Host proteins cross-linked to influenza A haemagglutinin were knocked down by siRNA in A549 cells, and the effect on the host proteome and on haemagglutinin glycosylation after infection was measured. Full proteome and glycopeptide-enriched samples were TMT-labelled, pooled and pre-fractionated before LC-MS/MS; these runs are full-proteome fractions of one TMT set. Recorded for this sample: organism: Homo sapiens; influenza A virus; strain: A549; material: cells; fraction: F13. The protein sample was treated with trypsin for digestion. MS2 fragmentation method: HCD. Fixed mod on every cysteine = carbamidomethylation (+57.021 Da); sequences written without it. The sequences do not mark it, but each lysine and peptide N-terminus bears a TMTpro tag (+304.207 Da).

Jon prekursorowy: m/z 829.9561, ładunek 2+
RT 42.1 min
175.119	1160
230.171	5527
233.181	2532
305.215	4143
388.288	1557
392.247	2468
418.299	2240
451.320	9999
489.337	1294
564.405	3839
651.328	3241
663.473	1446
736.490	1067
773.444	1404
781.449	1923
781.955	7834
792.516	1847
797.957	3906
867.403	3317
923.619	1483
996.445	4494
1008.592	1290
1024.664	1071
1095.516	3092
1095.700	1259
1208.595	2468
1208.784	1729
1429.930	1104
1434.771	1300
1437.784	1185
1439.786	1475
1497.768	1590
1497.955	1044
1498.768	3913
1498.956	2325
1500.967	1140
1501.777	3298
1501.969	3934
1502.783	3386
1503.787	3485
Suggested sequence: LAM[+15.9949]NQNTDK
Match probability: 0.99
Alternative assignments: none in contention
Molecular formula: C57[13C]14H121N15[15N]4O23S; Monoisotopic mass: 1657.8955 Da; Precursor mass error: +1.3 ppm; Intensity explained: 23%; Bond coverage: 3 of 8; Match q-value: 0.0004; Protein match: Transcriptional regulator ATRX (ATRX, P46100); Protein's organism: Homo sapiens; Residues whose order the peaks leave open: M3-D8
Fragment assignments:
175.119	1160 ?
230.171	5527 ?
233.181	2532 ?
305.215	4143 whole tag
388.288	1557 ?
392.247	2468 ?
418.299	2240 b1
451.320	9999 y1
489.337	1294 b2
564.405	3839 ?
651.328	3241 ?
663.473	1446 ?
736.490	1067 ?
773.444	1404 ?
781.449	1923 ?
781.955	7834 ?
792.516	1847 ?
797.957	3906 parent-CH4SO++
867.403	3317 ?
923.619	1483 ?
996.445	4494 ?
1008.592	1290 ?
1024.664	1071 ?
1095.516	3092 ?
1095.700	1259 ?
1208.595	2468 b8
1208.784	1729 ?
1429.930	1104 ?
1434.771	1300 ?
1437.784	1185 ?
1439.786	1475 ?
1497.768	1590 ?
1497.955	1044 ?
1498.768	3913 ?
1498.956	2325 ?
1500.967	1140 ?
1501.777	3298 ?
1501.969	3934 ?
1502.783	3386 ?
1503.787	3485 ?